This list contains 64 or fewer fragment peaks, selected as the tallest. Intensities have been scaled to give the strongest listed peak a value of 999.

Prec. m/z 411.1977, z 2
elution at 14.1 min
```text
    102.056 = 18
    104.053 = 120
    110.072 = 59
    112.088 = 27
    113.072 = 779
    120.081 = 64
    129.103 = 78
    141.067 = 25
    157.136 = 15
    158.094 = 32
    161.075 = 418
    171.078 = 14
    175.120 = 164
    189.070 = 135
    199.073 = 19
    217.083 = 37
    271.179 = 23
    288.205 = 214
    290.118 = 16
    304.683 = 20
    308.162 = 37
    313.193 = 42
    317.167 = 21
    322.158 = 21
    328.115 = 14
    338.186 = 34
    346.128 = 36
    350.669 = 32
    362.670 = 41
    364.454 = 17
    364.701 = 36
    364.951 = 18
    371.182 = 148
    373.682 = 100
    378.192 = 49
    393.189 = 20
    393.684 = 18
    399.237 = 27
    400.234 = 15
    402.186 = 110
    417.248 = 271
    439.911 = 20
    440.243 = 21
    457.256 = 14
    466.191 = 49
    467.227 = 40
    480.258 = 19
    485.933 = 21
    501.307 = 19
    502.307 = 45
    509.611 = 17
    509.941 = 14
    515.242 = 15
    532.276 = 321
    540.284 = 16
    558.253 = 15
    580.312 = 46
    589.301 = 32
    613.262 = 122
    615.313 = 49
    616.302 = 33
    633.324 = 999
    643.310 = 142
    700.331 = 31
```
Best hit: GMTDELR [99%]
Modifications: none
Formula: C32H56N10O13S
Bonds covered: 5 of 6
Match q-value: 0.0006
Ion assignments: 102.056 = imm(E) | 104.053 = imm(M) | 112.088 = imm(R-NH3) | 158.094 = y1-NH3 | 161.075 = a2 | 175.120 = y1 | 189.070 = b2 | 199.073 = int(TD-H2O) | 217.083 = int(TD) | 271.179 = y2-NH3 | 288.205 = y2 | 290.118 = b3 | 308.162 = y5-H2O 2+ | 317.167 = y5 2+ | 328.115 = int(TDE-H2O) | 346.128 = int(TDE) | 373.682 = y6-H2O 2+ | 399.237 = y3-H2O | 417.248 = y3 | 532.276 = y4 | 615.313 = y5-H2O | 616.302 = y5-NH3 | 633.324 = y5

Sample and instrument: Conditions of this sample: material: cells; genotype: wild type; treatment: electron donor: ethanol; dose: 20 mM; medium: sulfate basal medium with cobalt and vitamin B12; time: mid-exponential phase. The proteins had been digested by trypsin. The instrument in this experiment was Orbitrap Exploris 480; ions were fragmented by HCD.